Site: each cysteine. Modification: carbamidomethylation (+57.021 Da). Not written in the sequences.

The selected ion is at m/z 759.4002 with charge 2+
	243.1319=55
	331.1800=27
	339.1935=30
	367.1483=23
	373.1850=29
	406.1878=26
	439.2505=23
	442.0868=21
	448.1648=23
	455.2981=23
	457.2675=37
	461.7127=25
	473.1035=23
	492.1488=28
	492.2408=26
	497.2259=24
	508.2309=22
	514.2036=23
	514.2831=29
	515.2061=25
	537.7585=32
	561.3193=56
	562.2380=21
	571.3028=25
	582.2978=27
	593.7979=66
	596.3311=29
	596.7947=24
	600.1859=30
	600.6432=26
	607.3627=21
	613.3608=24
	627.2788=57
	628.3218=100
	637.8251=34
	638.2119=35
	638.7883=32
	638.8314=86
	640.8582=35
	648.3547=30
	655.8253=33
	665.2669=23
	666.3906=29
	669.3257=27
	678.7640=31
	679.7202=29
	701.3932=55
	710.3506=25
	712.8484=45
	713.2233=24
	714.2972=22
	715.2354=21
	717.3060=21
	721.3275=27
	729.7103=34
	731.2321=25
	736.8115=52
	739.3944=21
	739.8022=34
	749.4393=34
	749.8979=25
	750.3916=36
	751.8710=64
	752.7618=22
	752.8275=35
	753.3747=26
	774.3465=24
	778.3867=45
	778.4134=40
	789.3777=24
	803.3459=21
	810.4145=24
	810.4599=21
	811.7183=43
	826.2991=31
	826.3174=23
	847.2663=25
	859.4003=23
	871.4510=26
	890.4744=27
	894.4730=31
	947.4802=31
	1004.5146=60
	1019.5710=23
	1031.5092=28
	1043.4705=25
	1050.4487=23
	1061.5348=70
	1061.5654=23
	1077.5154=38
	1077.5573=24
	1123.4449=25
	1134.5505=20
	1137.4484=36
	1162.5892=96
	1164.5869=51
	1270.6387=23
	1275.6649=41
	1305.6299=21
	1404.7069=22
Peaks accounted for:
ion	m/z
b7	628.3218
y12	1162.5892
y11	1061.5348
y10	1004.5146
y5	561.3193
b2	243.1319
y13	1275.6649
parent-H2O^2	750.3916
y6	648.3547
b5	514.2831
y8	890.4744
b6	571.3028
b4-H2O	439.2505
y14	1404.7069
Candidates: {"LEITGGGIESSVEVK": "99%"}
Mods: none
Calculated mass: 1516.7985 Da
Mass error: -8.3 ppm
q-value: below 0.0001
Residues whose order the peaks leave open: I8-E9, S11-K15

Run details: The sample: organism: Macaca fascicularis; material: sperm. The enzyme used for digestion was trypsin. The spectra were recorded on timsTOF Pro.